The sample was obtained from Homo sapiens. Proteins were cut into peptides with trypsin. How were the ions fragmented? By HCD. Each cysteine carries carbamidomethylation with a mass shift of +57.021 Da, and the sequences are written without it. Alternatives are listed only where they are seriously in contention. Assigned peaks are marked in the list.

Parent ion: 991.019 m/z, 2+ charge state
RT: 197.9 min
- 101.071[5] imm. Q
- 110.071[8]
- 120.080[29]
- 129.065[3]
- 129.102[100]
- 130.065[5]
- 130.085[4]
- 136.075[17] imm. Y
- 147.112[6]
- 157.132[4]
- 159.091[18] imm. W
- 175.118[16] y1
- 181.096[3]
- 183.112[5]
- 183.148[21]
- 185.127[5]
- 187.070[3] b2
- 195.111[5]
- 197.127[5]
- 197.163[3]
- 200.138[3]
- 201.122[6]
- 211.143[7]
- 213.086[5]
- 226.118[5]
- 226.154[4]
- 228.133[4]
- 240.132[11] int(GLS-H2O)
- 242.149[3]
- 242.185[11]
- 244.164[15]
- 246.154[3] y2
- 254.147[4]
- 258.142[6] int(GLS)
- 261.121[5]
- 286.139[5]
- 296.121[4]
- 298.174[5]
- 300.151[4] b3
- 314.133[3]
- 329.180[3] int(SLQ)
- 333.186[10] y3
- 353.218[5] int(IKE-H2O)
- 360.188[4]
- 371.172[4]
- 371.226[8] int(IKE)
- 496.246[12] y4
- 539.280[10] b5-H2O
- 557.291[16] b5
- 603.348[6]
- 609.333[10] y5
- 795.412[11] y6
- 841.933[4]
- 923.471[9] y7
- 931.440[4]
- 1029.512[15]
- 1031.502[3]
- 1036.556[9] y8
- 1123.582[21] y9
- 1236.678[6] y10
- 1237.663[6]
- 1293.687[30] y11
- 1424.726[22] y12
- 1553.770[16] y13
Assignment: ADIKEMGLSLQWLYSAR - 99%
Modified residues: none
Elemental formula: C89H141N23O26S
Organism: Homo sapiens
Stretches of unproven order: A1-D2